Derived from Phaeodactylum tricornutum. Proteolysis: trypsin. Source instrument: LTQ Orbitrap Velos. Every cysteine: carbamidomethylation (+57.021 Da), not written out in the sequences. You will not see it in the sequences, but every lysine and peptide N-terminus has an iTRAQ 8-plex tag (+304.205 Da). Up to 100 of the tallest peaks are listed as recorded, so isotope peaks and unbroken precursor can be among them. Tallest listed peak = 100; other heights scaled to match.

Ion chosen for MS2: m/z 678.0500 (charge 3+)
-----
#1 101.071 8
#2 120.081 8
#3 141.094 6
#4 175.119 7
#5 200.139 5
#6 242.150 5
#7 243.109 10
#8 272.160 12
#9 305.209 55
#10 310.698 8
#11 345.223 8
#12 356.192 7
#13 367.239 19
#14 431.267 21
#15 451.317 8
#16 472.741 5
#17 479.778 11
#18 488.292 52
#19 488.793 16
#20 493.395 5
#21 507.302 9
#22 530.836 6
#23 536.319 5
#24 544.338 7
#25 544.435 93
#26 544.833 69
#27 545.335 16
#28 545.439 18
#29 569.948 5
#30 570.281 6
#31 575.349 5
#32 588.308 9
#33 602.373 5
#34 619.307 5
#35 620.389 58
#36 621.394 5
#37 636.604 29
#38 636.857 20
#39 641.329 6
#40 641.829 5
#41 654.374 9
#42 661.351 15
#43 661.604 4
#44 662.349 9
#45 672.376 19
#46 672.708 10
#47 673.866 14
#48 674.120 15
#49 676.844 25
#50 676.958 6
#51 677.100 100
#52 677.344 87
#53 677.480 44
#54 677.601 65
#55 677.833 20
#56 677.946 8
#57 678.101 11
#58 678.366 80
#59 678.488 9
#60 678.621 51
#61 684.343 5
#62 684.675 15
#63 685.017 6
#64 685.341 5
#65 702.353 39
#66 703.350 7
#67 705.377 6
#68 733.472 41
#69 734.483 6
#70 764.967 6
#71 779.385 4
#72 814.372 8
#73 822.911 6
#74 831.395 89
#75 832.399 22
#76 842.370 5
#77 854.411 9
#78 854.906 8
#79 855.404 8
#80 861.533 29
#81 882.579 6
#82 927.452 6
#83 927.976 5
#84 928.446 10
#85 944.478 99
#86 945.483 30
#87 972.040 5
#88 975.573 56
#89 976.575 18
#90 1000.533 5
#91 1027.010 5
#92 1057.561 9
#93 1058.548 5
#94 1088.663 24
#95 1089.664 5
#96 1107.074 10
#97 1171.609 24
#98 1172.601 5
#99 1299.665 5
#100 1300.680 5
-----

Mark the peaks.
- y1 +R, 175.119
- y3 +GL, 345.223
- y5 +NE, 588.308
- y6 +N, 702.353
- y7 +E, 831.395
- y8 +L, 944.478
- y8 2+, 472.741
- y9 +L, 1057.561
- y10 +N, 1171.609
- y11 +Q, 1299.665
- b2 +TT, 507.302
- b3 +L, 620.389
- b4 +L, 733.472
- b5 +Q, 861.533
- b6 +N, 975.573
- b7 +L, 1088.663
- y6-H2O, 684.343
- y7-NH3, 814.372
- y8-NH3, 927.452
- y11-H2O 2+, 641.329
- b3-H2O, 602.373
- precursor-NH3 3+, 672.376
- internal-LQ, 242.150
- internal-QN, 243.109
- internal-LQN, 356.192
- Q immonium, 101.071
- b3 M+1, 621.394
- y11-H2O 2+ M+1, 641.829
- precursor-NH3 3+ M+1, 672.708
- y6 M+1, 703.350
- y7 M+1, 832.399
- y8 M+1, 945.483
- b6 M+1, 976.575
- b7 M+1, 1089.664

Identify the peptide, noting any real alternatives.
TTLLQNLLENNEGLR (99%)